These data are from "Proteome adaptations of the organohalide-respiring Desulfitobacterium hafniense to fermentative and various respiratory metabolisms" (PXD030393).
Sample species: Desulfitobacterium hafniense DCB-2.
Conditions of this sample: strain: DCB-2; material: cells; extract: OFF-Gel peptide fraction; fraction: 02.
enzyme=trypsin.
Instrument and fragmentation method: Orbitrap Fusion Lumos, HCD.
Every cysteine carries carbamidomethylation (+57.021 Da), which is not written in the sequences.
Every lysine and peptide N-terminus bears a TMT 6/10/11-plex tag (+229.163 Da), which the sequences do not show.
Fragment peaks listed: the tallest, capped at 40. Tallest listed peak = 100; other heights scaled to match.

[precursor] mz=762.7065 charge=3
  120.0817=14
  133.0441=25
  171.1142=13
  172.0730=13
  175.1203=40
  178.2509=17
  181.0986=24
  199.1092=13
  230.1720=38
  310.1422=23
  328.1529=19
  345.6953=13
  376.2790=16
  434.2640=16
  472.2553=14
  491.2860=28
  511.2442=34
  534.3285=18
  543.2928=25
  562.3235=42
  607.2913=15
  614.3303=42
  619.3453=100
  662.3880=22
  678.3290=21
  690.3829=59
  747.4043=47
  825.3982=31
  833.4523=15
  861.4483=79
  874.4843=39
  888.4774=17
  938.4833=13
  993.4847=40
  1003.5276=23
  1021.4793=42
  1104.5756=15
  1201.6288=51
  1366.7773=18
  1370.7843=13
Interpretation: GFGAGAGNCPTEIFAAVM[Oxidation]DR 99%
Theoretical neutral mass: 2285.0772 Da
Explained intensity: 89%
Bond coverage: 13 of 19
From protein: 4-hydroxy-2-oxovalerate aldolase (Dhaf_1245, B8G187)
Position in protein: 222-241
Precursor neutral mass: 2285.098 Da
Identified fragments:
- 120.0817: imm F
- 133.0441: imm C(cam)
- 171.1142: int AV
- 172.0730: int GN
- 175.1203: y1+
- 181.0986: int PT-H2O
- 199.1092: int PT
- 230.1720: intact tag
- 310.1422: int PTE-H2O
- 328.1529: int PTE
- 434.2640: b2+
- 472.2553: y4-CH4SO+
- 491.2860: b3+
- 534.3285: a4+
- 543.2928: y5-CH4SO+
- 562.3235: b4+
- 607.2913: y5+
- 614.3303: y6-CH4SO+
- 619.3453: b5+
- 662.3880: a6+
- 678.3290: y6+
- 690.3829: b6+
- 747.4043: b7+
- 825.3982: y7+
- 833.4523: a8+
- 861.4483: b8+
- 874.4843: y8-CH4SO+
- 938.4833: y8+
- 993.4847: a9+
- 1003.5276: y9-CH4SO+
- 1021.4793: b9+
- 1104.5756: y10-CH4SO+
- 1201.6288: y11-CH4SO+